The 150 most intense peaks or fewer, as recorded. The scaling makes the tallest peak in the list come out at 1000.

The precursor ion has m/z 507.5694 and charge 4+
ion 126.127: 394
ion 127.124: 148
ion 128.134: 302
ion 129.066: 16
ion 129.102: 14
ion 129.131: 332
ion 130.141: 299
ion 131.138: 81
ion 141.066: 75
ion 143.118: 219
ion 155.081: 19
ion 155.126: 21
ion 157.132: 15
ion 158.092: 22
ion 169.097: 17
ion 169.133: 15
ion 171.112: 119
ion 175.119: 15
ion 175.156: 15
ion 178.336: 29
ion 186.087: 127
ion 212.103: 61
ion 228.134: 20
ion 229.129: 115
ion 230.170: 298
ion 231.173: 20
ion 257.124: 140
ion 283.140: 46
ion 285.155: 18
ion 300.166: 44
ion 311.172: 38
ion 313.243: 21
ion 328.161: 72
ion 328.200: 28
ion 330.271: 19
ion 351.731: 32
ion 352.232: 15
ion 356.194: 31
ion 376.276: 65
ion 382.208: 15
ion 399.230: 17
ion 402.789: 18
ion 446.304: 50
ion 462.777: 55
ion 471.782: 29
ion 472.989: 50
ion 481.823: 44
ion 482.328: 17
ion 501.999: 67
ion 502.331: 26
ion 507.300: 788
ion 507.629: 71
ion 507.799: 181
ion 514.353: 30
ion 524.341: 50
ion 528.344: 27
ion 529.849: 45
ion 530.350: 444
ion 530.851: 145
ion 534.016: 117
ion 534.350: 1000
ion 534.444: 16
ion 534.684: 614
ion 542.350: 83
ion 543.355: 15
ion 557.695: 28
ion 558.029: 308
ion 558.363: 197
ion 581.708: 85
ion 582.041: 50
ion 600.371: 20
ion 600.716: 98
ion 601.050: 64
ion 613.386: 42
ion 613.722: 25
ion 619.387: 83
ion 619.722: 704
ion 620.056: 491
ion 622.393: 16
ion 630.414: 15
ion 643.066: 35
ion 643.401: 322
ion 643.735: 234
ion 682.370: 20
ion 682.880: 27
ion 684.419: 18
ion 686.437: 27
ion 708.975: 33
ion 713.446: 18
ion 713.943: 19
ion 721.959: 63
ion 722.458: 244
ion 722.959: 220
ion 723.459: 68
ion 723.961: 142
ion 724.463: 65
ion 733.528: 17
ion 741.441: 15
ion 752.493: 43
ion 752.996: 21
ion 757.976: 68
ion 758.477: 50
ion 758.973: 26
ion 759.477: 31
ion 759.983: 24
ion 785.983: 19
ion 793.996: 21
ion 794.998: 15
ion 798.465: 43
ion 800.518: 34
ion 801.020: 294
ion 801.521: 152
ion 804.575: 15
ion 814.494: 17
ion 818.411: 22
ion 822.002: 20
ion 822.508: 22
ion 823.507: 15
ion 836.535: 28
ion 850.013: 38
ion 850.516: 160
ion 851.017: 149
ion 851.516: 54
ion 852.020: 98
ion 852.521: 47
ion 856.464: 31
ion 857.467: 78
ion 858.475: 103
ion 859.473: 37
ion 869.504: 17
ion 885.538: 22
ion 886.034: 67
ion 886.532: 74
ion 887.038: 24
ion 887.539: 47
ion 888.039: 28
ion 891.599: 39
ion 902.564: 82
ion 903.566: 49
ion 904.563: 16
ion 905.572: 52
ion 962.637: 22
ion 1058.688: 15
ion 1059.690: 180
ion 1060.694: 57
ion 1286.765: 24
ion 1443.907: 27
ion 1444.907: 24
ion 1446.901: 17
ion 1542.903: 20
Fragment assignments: 534.35 = y9+++ | 619.72 = y13+++ | 534.68 = y9+++ isotope | 620.06 = y13+++ isotope | 530.35 = y6++ | 126.13 = reporter | 129.13 = reporter | 643.40 = y14+++ | 558.03 = y10+++ | 128.13 = reporter | 130.14 = reporter | 230.17 = cleaved tag | 801.02 = y9++ | 643.74 = y14+++ isotope | 143.12 = a2+ | 558.36 = y10+++ isotope | 1059.69 = y6+ | 801.52 = y9++ isotope | 127.12 = reporter | 530.85 = y6++ isotope | 257.12 = int(AGGA) | 186.09 = int(AGG) | 171.11 = b2+ | 600.72 = y12+++ | 581.71 = y11+++ | 542.35 = int(PSK(+229.16)) | 131.14 = reporter | 502.00 = y8+++ | 376.28 = y1+ | 601.05 = y12+++ isotope | 1060.69 = y6+ isotope | 524.34 = int(PSK(+229.16)-H2O) | 446.30 = y4++ | 582.04 = y11+++ isotope | 472.99 = y7+++ | 481.82 = y5++ | 752.49 = y8++ | 613.39 = int(APSK(+229.16)) | 891.60 = y4+ | 708.98 = y7++ | 356.19 = b5+ | 328.20 = a5+ | 836.54 = y10++ | 502.33 = y8+++ isotope | 962.64 = y5+ | 753.00 = y8++ isotope | 228.13 = b3+ | 231.17 = cleaved tag isotope | 402.79 = y3++ | 285.16 = b4+ | 684.42 = int(PASAK(+229.16)) | 482.33 = y5++ isotope | 169.10 = int(AP) | 733.53 = y2+ | 129.07 = int(AG) | 804.58 = y3+ | 543.36 = int(PSK(+229.16)) isotope
Proposed peptide: VAGGAAPSK(+229.16)PASAK(+229.16)K(+229.16) - 0.99
PTMs: a TMT 6/10/11-plex tag on K9, a TMT 6/10/11-plex tag on K14 and a TMT 6/10/11-plex tag on K15 | Chemical formula: C82[13C]12H162N21[15N]3O24 | Bonds covered: 14 of 14 | Source protein: Nucleolar and coiled-body phosphoprotein 1 (NOLC1, Q14978) | Observed mass: 2026.248 Da | Residues the ladder does not order: none

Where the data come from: Sample source (organism): Homo sapiens. Experimental condition: material: cultured cells. Cleaved with trypsin. The fragmentation method was HCD, and the measurements were made on Orbitrap Fusion Lumos.